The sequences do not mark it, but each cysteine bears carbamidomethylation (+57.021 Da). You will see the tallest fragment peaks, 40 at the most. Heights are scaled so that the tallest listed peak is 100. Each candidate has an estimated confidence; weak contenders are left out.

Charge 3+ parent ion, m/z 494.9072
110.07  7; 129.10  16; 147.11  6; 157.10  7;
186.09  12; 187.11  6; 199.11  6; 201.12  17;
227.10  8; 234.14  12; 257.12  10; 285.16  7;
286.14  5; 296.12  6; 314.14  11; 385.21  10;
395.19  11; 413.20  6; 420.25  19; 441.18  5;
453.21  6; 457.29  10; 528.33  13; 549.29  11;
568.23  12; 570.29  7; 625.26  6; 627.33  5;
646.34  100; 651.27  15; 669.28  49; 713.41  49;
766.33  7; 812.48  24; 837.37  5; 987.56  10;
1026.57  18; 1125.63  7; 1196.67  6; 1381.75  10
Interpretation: DLSHDTPAPESVSK
Estimated confidence: 0.99
Mods: none; Chemical formula: C62H99N17O25; Precursor mass error: -0.0 ppm; Share of listed intensity explained: 61%; Bond coverage: 9 of 13; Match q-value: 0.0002; Source protein: AMP-activated protein kinase glycogen-binding domain-containing protein (SMACR_07073, A0A8S8ZLW7); Organism: Sordaria macrospora; Observed mass: 1481.700 Da; Order not shown by the fragments: D1-H4, S11-V12
Assigned peaks: 110.07 is H immonium, 129.10 is y1-H2O, 147.11 is y1, 187.11 is internal SV, 199.11 is internal TP, 201.12 is a2, 227.10 is internal PE, 234.14 is y2, 296.12 is internal DTP-H2O, 314.14 is internal DTP, 395.19 is internal PAPE, 413.20 is internal PESV, 420.25 is y4, 441.18 is internal SHDT, 453.21 is b4, 549.29 is y5, 568.23 is b5, 646.34 is y6, 651.27 is b6-H2O, 669.28 is b6, 766.33 is b7, 837.37 is b8

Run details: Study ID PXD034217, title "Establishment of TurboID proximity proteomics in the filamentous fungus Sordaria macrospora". The sample analysed here came from Sordaria macrospora. Experimental condition: material: mycelium; medium: Sordaria Westergaard's medium with 50 nM biotin and 40 mg/L arginine; time: 4 days growth; treatment: biotin boost 10 µM, 30 min; extract: biotin affinity purification (Strep-Tactin). Digestion enzyme: trypsin. Run on Q Exactive HF. Fragments with a clear isotope pattern were recalculated as singly charged ions.